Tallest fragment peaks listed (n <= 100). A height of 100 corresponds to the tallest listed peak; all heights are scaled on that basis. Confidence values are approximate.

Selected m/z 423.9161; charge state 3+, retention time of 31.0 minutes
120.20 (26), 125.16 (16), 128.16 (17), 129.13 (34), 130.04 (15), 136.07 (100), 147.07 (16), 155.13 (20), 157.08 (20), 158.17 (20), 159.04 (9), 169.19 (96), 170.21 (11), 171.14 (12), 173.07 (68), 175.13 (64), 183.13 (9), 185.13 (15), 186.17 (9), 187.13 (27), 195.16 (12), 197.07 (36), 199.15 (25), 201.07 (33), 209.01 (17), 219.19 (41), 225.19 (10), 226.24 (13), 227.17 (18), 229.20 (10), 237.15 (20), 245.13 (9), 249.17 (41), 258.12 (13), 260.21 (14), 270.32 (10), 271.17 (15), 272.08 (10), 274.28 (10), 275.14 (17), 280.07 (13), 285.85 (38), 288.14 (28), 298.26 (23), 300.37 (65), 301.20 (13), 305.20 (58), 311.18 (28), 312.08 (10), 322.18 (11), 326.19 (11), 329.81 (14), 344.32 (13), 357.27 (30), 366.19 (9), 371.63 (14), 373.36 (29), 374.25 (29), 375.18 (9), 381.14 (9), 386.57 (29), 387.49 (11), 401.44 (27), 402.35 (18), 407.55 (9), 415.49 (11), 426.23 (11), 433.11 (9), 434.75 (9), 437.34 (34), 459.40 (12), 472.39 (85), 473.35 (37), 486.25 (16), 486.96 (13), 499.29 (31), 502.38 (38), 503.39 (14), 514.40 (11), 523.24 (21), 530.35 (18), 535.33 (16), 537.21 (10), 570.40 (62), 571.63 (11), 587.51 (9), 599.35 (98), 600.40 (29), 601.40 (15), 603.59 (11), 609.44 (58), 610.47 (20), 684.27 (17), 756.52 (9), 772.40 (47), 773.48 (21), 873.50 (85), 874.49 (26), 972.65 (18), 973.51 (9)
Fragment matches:
mz,ion
136.07,imm(Y)
472.39,y4
873.50,y7
173.07,a2
175.13,y1
609.44,y5
305.20,y5++
772.40,y6
437.34,y7++
201.07,b2
357.27,y9+++
288.14,y2
401.44,y3
874.49,y7 isotope
298.26,b3
773.48,y6 isotope
157.08,y1-H2O
610.47,y5 isotope
972.65,y8
535.33,y9++
271.17,y2-NH3
486.96,y8++
973.51,y8 isotope
183.13,b2-H2O
Rank 1: LSPVTYHALIR 99%
Theoretical neutral mass: 1268.7241 Da; Precursor error: +1.9 ppm; Matched intensity: 37%; Neutral mass: 1268.726 Da; Order taken from the database: L1-S2

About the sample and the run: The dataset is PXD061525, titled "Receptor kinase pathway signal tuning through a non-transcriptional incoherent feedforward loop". organism=Arabidopsis thaliana. Protease used: trypsin. Instrument | Orbitrap Fusion. Fragment masses are of low resolution, good to about 0.5 m/z.